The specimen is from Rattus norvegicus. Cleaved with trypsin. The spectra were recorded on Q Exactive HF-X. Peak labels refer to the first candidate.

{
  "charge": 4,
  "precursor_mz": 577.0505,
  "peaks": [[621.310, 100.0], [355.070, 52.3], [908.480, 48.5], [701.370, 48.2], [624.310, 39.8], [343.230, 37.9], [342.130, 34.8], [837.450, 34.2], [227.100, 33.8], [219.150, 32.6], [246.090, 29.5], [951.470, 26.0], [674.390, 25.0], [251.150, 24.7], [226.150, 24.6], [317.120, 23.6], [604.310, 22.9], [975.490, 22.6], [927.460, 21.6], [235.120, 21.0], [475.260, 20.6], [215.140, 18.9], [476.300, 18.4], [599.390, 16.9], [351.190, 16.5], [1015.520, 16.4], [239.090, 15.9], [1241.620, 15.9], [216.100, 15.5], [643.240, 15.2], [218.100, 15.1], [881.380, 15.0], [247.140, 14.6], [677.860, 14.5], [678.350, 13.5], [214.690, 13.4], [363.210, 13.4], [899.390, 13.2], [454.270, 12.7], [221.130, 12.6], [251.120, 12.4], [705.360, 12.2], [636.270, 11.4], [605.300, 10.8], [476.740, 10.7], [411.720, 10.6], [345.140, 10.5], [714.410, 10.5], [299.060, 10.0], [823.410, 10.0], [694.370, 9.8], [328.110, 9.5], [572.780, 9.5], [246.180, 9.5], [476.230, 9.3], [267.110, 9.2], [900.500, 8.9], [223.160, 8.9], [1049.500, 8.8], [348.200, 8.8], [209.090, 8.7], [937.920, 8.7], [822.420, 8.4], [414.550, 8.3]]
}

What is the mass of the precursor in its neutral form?
M = (m/z − 1.00728) × 4 = 2304.173 Da.

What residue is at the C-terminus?
Lysine (K).

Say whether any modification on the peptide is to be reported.
None.

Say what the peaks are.
* 246.180 = y2
* 343.230 = y3
* 599.390 = y5
* 714.410 = y6
* 900.500 = y7
* 1015.520 = y8
* 572.780 = y9++
* 1241.620 = y10
* 621.310 = y10++
* 414.550 = y10+++
* 677.860 = y11++
* 363.210 = b3
* 476.300 = b4
* 694.370 = b6
* 822.420 = b7
* 411.720 = b7++
* 951.470 = b8
* 476.230 = b8++
* 454.270 = y4-NH3
* 342.130 = internal PED
* 345.140 = internal SQE
* 348.200 = internal PHL

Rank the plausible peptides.
KPHLMSQELPEDWDKQPVK (0.90)